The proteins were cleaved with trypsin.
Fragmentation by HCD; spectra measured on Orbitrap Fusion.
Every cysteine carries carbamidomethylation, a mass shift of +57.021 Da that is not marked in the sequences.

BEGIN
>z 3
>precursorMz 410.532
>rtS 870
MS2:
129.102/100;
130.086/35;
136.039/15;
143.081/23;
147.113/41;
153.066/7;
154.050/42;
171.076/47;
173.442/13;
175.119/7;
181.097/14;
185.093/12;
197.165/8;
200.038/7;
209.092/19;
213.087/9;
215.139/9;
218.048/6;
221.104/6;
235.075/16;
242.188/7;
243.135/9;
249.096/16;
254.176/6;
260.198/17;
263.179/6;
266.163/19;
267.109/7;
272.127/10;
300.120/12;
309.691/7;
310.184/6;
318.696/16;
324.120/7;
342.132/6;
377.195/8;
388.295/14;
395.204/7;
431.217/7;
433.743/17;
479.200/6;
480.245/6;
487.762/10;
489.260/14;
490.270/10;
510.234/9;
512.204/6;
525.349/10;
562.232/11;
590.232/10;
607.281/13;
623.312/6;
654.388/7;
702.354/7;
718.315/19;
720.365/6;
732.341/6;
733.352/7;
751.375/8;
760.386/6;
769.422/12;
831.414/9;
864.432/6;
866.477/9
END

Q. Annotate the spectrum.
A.
147.113  y1 +K
260.198  y2 +I
388.295  y3 +K
525.349  y4 +H
263.179  y4++
654.388  y5 +E
769.422  y6 +D
866.477  y7 +P
433.743  y7++
235.075  b2 +SM(+15.99)
129.102  y1-H2O
130.086  y1-NH3
242.188  y2-H2O
318.696  y5-H2O++
489.260  y8-H2O++
171.076  b2-CH4SO
300.120  b3-CH4SO
324.120  int EPD-H2O
342.132  int EPD
377.195  int EHK-H2O
395.204  int EHK
510.234  int DEHK
607.281  int PDEHK
720.365  int PDEHKI

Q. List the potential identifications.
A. SM(+15.99)EPDEHKIK
Estimated confidence: 0.99
Alternatives: n/a

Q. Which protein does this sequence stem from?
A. MORN repeat protein (HMPREF0397_2085, D5RFV0), residues 152 to 161.

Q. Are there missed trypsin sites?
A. Cleavage was missed after K8, for a total of 1.

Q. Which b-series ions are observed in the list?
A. b2.